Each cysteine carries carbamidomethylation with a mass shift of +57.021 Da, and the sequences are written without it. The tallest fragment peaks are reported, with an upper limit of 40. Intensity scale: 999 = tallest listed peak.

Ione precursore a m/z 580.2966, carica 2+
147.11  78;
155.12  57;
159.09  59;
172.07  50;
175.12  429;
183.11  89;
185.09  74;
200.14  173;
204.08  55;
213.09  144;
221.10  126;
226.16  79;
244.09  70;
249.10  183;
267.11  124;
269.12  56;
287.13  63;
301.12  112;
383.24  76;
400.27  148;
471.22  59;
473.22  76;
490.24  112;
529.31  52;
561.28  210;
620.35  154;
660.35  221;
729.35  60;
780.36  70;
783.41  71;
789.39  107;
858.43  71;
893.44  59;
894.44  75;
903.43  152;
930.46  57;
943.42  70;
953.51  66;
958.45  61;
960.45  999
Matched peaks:
159.09,imm(W)
172.07,GN internal
175.12,y1
183.11,b2-NH3
200.14,b2
244.09,NE internal
287.13,y2-NH3
301.12,GNE internal
473.22,y3-NH3
490.24,y3
561.28,y4
660.35,y5
789.39,y6
903.43,y7
943.42,y8-NH3
960.45,y8
Putative IDs:
  AKGNEVAWER (confidence 0.99)
Modified residues: none
Monoisotopic mass: 1158.5782 Da
Precursor mass error: +0.4 ppm
Intensity explained: 59%
Cleavages seen: 7 of 9
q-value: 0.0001
Stretches of unproven order: A1-K2, W8-E9

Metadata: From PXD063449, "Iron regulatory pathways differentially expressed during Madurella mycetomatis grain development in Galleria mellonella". The biological material was derived from Madurella mycetomatis. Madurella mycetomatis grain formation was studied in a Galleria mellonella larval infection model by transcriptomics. The sample: strain: MM55; material: mycelia; treatment: iron limitation; time: 7 days; medium: iron-deplete yeast nitrogen base with glucose and glutamine, pH 6.5; extract: SDS lysate, FASP tryptic digest. Digestion of the proteins employed trypsin. The mass spectrometer used was Q Exactive, with HCD as the fragmentation method.